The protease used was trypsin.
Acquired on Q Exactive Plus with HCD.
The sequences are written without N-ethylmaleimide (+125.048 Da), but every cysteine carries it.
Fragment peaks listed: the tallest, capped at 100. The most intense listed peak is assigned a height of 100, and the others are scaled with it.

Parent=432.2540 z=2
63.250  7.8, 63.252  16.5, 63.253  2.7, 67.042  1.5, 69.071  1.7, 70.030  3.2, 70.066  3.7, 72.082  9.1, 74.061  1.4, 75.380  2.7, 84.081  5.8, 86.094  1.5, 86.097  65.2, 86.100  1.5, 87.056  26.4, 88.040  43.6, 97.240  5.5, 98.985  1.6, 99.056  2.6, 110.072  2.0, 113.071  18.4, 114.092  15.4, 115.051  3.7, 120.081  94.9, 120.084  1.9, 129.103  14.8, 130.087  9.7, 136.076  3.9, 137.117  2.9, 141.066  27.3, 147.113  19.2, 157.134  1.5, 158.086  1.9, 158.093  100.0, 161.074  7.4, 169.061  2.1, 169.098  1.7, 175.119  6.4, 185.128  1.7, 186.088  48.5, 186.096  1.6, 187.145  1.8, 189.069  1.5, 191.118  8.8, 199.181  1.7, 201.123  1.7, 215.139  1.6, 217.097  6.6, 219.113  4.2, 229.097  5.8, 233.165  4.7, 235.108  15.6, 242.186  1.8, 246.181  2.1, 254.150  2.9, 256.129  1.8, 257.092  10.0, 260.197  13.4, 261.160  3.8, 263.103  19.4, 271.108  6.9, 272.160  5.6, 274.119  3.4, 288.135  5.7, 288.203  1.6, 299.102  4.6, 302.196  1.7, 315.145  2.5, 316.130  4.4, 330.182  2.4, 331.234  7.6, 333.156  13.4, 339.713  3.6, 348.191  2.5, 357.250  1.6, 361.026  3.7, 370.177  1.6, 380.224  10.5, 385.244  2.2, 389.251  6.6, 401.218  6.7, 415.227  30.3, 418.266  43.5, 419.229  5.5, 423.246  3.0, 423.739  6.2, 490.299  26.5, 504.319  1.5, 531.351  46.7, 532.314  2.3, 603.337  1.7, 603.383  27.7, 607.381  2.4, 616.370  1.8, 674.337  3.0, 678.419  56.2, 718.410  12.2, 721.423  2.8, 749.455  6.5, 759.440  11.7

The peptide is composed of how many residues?
The peptide has 8 residues.

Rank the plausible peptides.
1. NAFLSALK: 99%

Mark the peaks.
ion	m/z
K-NH3 immonium	84.081
L/I immonium	86.097
a1	87.056
F immonium	120.081
y1-H2O	129.103
y1-NH3	130.087
y1	147.113
int. AL-CO	157.134
a2	158.093
b2-NH3	169.061
int. AL	185.128
b2	186.088
int. AF-CO	191.118
y4-NH3²⁺	201.123
int. AF	219.113
int. FL-CO	233.165
y2-H2O	242.186
int. LSA-H2O	254.150
y2	260.197
int. FL	261.160
int. LSA	272.160
b3-H2O	315.145
b3-NH3	316.130
int. FLS-H2O	330.182
y3	331.234
b3	333.156
y6²⁺	339.713
int. FLS	348.191
int. LSAL	385.244
y4	418.266
int. AFLS	419.229
p-H2O²⁺	423.246
p-NH3²⁺	423.739
y5	531.351
y6	678.419
y7	749.455

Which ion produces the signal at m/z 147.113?
m/z 147.113: y1, the last residue (K), charge 1+.

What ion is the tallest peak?
The peak at m/z 158.093 belongs to a2, i.e. the first 2 residues (NA), charge 1+, minus CO.